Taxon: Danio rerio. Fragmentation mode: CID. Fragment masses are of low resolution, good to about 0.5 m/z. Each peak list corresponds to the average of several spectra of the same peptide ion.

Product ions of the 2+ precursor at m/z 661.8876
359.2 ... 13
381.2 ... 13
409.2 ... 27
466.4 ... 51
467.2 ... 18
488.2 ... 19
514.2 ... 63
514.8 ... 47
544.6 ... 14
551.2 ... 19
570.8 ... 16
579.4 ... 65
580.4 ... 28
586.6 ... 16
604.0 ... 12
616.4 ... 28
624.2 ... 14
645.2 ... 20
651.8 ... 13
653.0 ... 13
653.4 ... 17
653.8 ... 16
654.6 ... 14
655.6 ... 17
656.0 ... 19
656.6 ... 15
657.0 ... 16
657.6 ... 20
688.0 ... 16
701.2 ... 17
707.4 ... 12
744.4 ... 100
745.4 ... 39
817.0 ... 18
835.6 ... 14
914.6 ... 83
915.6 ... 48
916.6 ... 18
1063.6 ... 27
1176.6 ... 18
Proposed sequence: Q(pyro)AILGIQQEVLK
How sure: 99%
Alternative assignments: none close
Monoisotopic mass: 1321.7606 Da | Intensity explained: 66% | Backbone bonds with an ion: 10 of 11 | Residues the ladder does not order: Q1-A2
Peak assignments:
  359.2 y3
  381.2 a4
  409.2 b4
  466.4 b5
  467.2 b5 13C
  488.2 y4
  514.2 y9++
  570.8 y10++
  579.4 b6
  580.4 b6 13C
  616.4 y5
  653.0 parent-H2O++
  707.4 b7
  744.4 y6
  745.4 y6 13C
  835.6 b8
  914.6 y8
  915.6 y8 13C
  1063.6 b10
  1176.6 b11